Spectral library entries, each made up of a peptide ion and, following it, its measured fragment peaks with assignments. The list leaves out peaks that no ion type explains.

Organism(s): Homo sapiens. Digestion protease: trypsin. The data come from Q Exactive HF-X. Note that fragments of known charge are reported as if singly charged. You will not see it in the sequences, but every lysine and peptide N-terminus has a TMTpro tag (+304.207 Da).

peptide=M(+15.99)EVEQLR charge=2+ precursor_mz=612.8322
112.087 9 Imm-R-NH3
157.108 4 y1-H2O+
158.092 30 y1-NH3+
175.119 100 y1+
271.177 19 y2-NH3+
288.203 12 y2+
305.214 10 cleaved tag
399.236 11 y3-NH3+
416.262 52 y3+
452.251 7 b1+
517.295 26 b2-CH4SO+
545.303 7 y4+
581.294 17 b2+
616.364 24 b3-CH4SO+
627.348 6 y5-NH3+
644.373 47 y5+
680.361 10 b3+
745.406 40 b4-CH4SO+
755.402 14 y6-H2O+
773.415 25 y6+
809.404 12 b4+
873.465 30 b5-CH4SO+
937.466 8 b5+
1224.657 38 parent+
Match probability: 99%

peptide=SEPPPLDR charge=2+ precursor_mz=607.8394
112.087 4 Imm-R-NH3
157.108 2 y1-H2O+
158.093 7 y1-NH3+
167.118 2 PP-CO internal
175.119 74 y1+
183.149 2 PL-CO internal
195.113 4 PP internal
211.144 2 PL internal
273.119 4 y2-NH3+
290.146 2 y2+
305.214 6 cleaved tag
308.196 3 PPL internal
326.171 3 PLD internal
364.251 2 a1+
392.246 10 b1+
405.249 3 PPPL internal
423.224 9 PPLD internal
483.259 5 y4-NH3+
493.296 7 a2+
500.283 6 y4+
503.279 3 b2-H2O+
520.277 16 PPPLD internal
521.290 36 b2+
579.324 1 y5-H2O+
580.309 11 y5-NH3+
597.336 6 y5+
618.342 19 b3+
676.379 10 y6-H2O+
677.362 17 y6-NH3+
694.388 100 y6+
805.421 2 y7-H2O+
823.432 2 y7+
1214.672 46 parent+
Match probability: 99%

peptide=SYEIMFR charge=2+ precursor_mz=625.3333
112.087 10 Imm-R-NH3
120.081 33 Imm-F
136.076 19 Imm-Y
157.109 4 y1-H2O+
158.093 24 y1-NH3+
175.119 100 y1+
305.161 35 y2-NH3+
305.214 7 cleaved tag
322.187 14 y2+
364.251 3 a1+
374.174 3 EIM internal
392.247 12 b1+
406.197 10 YEI internal
436.201 12 y3-NH3+
453.228 13 y3+
527.316 3 a2+
549.286 3 y4-NH3+
555.310 12 b2+
566.312 49 y4+
656.359 10 a3+
684.354 77 b3+
695.355 7 y5+
769.444 8 a4+
797.438 37 b4+
858.419 9 y6+
928.478 10 b5+
1249.657 46 parent+
Match probability: 99%

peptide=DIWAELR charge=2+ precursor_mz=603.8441
112.087 7 Imm-R-NH3
157.109 3 y1-H2O+
158.093 18 y1-NH3+
159.092 17 Imm-W
175.119 73 y1+
201.087 5 AE internal
215.139 3 EL-CO internal
230.129 1 WA-CO internal
243.134 2 EL internal
258.124 5 WA internal
271.176 17 y2-NH3+
288.203 91 y2+
300.171 7 IW internal
305.214 4 cleaved tag
314.171 2 AEL internal
371.208 4 IWA internal
387.166 9 WAE internal
400.218 3 y3-NH3+
417.247 4 y3+
420.242 33 b1+
471.255 5 y4-NH3+
488.283 6 y4+
500.251 5 IWAE internal
505.331 4 a2+
533.326 26 b2+
657.335 6 y5-NH3+
674.362 9 y5+
691.410 6 a3+
719.406 21 b3+
762.449 2 a4+
770.420 2 y6-NH3+
787.447 100 y6+
790.443 24 b4+
891.492 4 a5+
919.486 21 b5+
1206.681 51 parent+
Match probability: 99%

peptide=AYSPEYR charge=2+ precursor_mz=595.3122
112.087 10 Imm-R-NH3
136.076 33 Imm-Y
157.109 3 y1-H2O+
158.093 17 y1-NH3+
175.119 76 y1+
305.214 23 cleaved tag
314.134 5 SPE internal
321.156 20 y2-NH3+
338.182 100 y2+
348.257 11 a1+
376.252 19 b1+
390.167 8 PEY internal
450.199 3 y3-NH3+
477.199 3 YSPE internal
511.322 4 a2+
539.315 17 b2+
547.252 29 y4-NH3+
564.277 15 y4+
598.353 3 a3+
608.338 11 b3-H2O+
626.348 32 b3+
633.300 3 y5-H2O+
634.281 3 y5-NH3+
651.310 7 y5+
814.373 9 y6+
824.447 7 a5+
852.443 19 b5+
1189.621 50 parent+
Match probability: 95%